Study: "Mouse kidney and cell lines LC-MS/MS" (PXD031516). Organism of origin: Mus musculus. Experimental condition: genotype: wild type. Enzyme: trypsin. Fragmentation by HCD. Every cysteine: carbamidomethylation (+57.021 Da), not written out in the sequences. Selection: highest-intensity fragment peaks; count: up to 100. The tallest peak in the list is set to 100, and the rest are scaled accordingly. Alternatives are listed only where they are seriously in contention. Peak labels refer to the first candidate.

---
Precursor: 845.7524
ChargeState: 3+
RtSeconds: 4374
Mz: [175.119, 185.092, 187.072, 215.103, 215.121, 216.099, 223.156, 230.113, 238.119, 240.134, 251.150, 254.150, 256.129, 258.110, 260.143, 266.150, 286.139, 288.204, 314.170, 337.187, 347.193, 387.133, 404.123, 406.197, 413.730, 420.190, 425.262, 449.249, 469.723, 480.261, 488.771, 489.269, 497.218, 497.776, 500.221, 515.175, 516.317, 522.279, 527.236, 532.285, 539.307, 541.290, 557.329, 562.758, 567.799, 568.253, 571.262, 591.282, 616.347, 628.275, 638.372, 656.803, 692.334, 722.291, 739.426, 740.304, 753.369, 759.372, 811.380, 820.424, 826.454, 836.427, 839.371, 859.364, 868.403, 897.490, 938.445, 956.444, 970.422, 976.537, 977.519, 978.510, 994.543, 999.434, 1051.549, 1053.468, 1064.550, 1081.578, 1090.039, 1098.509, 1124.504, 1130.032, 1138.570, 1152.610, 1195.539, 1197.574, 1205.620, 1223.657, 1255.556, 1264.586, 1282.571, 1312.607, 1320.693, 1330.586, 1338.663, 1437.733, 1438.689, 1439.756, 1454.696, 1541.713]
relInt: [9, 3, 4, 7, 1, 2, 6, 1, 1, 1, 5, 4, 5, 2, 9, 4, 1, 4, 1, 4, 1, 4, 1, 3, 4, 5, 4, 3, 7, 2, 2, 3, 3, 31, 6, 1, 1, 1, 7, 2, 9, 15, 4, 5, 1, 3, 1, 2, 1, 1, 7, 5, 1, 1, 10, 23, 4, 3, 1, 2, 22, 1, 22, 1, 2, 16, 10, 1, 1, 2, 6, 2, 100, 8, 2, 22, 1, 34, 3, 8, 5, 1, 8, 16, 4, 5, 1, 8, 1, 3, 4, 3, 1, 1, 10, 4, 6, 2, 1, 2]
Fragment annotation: 175.119 (y1 +R), 288.204 (y2 +L), 425.262 (y3 +H), 539.307 (y4 +N), 638.372 (y5 +V), 739.426 (y6 +T), 826.454 (y7 +S), 413.730 (y7++), 897.490 (y8 +A), 449.249 (y8++), 994.543 (y9 +P), 497.776 (y9++), 1081.578 (y10 +S), 541.290 (y10++), 1152.610 (y11 +A), 1223.657 (y12 +A), 1338.663 (y13 +D), 1437.733 (y14 +V), 1090.039 (y22++), 1138.570 (y23++ +P), 759.372 (y23+++), 260.143 (b2 +MK), 999.434 (b10), 500.221 (b10++), 1098.509 (b11 +V), 1197.574 (b12 +V), 1312.607 (b13 +D), 656.803 (b13++), 692.334 (b14++ +A), 1454.696 (b15 +A), 1541.713 (b16 +S), 522.279 (y4-NH3), 976.537 (y9-H2O), 977.519 (y9-NH3), 488.771 (y9-H2O++), 489.269 (y9-NH3++), 1064.550 (y10-NH3), 532.285 (y10-H2O++), 567.799 (y11-H2O++), 1130.032 (y23-NH3++), 811.380 (b17-NH3++), 185.092 (internal SP), 187.072 (internal DA), 215.103 (internal DV), 223.156 (internal HL-CO), 230.113 (internal AAS), 238.119 (internal ASP-H2O), 240.134 (internal PAA), 251.150 (internal HL), 256.129 (internal ASP), 258.110 (internal DAA), 266.150 (internal PPA), 286.139 (internal VDA), 314.170 (internal DVV), 337.187 (internal PPAA), 404.123 (internal CAGD), 497.218 (internal PPAAC), 568.253 (internal PPAACA)
Peptide: MKPPAACAGDVVDAASPASTVNHLR
Assignment confidence: 99%
Calculated mass: 2534.2370 Da
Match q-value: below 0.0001
Species: Mus musculus
Neutral mass: 2534.235 Da
Order not shown by the fragments: M1-K2, P4-D10